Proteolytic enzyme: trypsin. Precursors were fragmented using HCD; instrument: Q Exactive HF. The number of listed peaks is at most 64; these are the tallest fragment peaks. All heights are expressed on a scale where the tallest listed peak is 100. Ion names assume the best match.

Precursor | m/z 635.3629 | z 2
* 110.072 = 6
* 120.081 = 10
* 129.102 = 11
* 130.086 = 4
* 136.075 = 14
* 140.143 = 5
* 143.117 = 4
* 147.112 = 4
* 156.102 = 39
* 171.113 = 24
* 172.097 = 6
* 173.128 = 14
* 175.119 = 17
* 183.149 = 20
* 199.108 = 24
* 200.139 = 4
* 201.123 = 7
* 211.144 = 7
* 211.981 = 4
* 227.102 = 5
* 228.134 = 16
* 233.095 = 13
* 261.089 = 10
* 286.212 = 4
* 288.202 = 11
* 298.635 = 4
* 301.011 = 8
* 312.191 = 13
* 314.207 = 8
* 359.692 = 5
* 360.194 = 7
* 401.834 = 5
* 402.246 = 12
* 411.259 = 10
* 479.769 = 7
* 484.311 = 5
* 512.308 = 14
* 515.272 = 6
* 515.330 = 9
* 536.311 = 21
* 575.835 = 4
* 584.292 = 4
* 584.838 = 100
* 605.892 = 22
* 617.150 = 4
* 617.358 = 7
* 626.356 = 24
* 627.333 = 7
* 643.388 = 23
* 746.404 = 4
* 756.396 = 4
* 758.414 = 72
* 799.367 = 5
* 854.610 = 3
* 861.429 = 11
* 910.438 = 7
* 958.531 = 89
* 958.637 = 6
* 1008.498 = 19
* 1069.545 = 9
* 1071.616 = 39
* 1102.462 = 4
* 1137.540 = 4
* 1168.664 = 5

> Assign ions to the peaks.
171.113 -> a2; 175.119 -> y1; 183.149 -> internal PI-CO; 199.108 -> b2; 200.139 -> internal LN-CO; 211.144 -> internal PI; 228.134 -> internal LN; 286.212 -> internal IK[+72.0211]-CO; 288.202 -> y2; 312.191 -> b3; 314.207 -> internal IK[+72.0211]; 402.246 -> y3; 411.259 -> internal PIK[+72.0211]; 479.769 -> y7++; 484.311 -> a4; 512.308 -> b4; 515.330 -> y4; 536.311 -> y8++; 575.835 -> y9-H2O++; 584.838 -> y9++; 626.356 -> p-H2O++; 627.333 -> b5; 643.388 -> y5; 758.414 -> y6; 958.531 -> y7; 1071.616 -> y8; 1168.664 -> y9

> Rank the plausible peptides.
TPIK[+72.0211]DQLNIR - 90%

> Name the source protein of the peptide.
Titin (LOC113211101, A0A9C6U6V3, Frankliniella occidentalis), residues 928 to 937; number of other genes with the same peptide: 1.

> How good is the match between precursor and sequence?
Calculated m/z: 635.3617; error: +1.9 ppm.